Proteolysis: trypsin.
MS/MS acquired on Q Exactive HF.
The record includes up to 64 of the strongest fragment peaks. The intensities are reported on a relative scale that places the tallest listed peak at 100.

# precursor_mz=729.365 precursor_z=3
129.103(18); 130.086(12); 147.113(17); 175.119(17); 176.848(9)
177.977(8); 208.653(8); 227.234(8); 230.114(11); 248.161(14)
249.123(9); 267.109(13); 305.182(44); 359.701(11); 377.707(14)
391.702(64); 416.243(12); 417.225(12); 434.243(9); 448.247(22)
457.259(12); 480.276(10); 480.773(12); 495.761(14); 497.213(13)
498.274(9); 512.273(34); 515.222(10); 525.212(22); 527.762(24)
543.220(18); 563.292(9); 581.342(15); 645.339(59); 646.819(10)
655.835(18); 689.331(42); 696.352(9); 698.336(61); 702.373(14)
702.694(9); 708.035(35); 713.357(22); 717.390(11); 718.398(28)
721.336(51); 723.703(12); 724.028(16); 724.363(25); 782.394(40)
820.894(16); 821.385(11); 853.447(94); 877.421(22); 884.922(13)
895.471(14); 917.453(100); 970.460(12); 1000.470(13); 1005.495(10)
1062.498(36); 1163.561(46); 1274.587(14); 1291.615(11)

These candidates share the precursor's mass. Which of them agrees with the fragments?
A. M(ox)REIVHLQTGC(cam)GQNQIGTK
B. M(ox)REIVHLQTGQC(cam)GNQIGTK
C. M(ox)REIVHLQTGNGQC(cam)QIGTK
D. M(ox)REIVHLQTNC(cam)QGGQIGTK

B, that is, M(ox)REIVHLQTGQC(cam)GNQIGTK. Tally of matched b and y ions: 15 for A, 17 for B, 15 for C and 14 for D.

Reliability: 99%
Assignments: 129.103 is y1-H2O; 130.086 is y1-NH3; 147.113 is y1; 248.161 is y2; 305.182 is y3; 391.702 is b6(2+); 448.247 is b7(2+); 512.273 is b8(2+); 581.342 is b5-CH4SO; 645.339 is b5; 646.819 is b11-NH3(2+); 708.035 is precursor-CH4SO(3+); 717.390 is y7; 718.398 is b6-CH4SO; 723.703 is precursor-NH3(3+); 782.394 is b6; 820.894 is b14(2+); 877.421 is y8; 884.922 is b15(2+); 895.471 is b7; 1005.495 is y9; 1062.498 is y10; 1163.561 is y11; 1274.587 is y12-NH3; 1291.615 is y12